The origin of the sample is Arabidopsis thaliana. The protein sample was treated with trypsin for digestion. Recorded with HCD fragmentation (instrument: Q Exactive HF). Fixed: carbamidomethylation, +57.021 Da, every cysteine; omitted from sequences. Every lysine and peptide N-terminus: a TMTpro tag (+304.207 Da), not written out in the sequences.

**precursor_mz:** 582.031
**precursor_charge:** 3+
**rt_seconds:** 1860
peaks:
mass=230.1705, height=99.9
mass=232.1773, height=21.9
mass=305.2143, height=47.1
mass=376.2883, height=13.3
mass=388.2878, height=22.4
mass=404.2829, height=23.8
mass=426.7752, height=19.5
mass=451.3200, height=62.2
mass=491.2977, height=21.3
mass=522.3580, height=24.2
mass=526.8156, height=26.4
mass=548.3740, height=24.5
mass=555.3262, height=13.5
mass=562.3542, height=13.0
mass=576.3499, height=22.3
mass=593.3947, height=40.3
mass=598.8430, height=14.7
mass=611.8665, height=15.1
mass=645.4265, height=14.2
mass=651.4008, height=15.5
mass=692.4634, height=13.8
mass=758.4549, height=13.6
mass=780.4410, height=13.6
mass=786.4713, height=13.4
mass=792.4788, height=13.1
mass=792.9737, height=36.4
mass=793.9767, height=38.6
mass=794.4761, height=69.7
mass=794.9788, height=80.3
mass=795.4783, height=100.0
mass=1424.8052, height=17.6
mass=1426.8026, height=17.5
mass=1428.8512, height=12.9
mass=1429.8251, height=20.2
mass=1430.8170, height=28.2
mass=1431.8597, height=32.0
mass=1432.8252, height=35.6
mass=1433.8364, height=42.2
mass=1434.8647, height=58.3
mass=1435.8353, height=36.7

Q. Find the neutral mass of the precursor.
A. Multiplying (m/z − 1.00728) by 3 gives a neutral mass of 1743.071 Da.

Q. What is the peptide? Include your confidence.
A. KDEAVAAK (99%)

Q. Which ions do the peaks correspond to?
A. 305.21 tag ion | 426.78 b(2)++ | 451.32 y(1) | 491.30 b(3)++ | 522.36 y(2) | 526.82 b(4)++ | 576.35 b(5)++ | 593.39 y(3) | 611.87 b(6)++ | 692.46 y(4)